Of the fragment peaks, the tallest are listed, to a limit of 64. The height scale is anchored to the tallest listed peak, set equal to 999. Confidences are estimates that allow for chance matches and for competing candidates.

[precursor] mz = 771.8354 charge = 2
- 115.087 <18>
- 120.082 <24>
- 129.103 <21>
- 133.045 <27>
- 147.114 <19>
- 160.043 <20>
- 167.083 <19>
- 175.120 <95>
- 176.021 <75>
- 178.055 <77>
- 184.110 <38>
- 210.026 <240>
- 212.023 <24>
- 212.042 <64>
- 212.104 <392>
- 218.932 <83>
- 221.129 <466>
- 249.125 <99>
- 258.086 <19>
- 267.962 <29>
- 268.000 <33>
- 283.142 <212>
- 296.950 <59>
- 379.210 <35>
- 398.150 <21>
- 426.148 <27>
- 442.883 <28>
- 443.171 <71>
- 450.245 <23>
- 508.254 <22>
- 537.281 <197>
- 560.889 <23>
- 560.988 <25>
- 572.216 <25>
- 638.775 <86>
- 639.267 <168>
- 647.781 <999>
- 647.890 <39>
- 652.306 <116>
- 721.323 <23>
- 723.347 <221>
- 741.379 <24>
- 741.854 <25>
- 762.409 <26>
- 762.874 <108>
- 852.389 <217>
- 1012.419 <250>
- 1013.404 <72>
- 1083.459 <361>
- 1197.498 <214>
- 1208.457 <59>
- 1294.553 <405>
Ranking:
#1 TFPNAC[+57.0215]EADSAGFR (0.99)
Modified residues: carbamidomethylation on C6
Share of listed intensity explained: 79%
Bond coverage: 12 of 13
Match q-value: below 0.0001
Measured neutral mass: 1541.656 Da
Order not fixed by the main ion series: G12-F13
Identified fragments: 120.08 [Imm-F] | 133.05 [Imm-C(cam)] | 175.12 [y1] | 184.11 [PN-CO internal] | 212.10 [PN internal] | 221.13 [a2] | 249.13 [b2] | 283.14 [PNA internal] | 379.21 [y3] | 443.17 [PNAC[+57.0215] internal] | 450.25 [y4] | 537.28 [y5] | 572.22 [PNAC[+57.0215]E internal] | 638.78 [y12-H2O^2] | 639.27 [y12-NH3^2] | 647.78 [y12^2] | 652.31 [y6] | 721.32 [y13^2] | 723.35 [y7] | 852.39 [y8] | 1012.42 [y9] | 1083.46 [y10] | 1197.50 [y11] | 1294.55 [y12]

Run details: Digest: trypsin. Run on Q Exactive.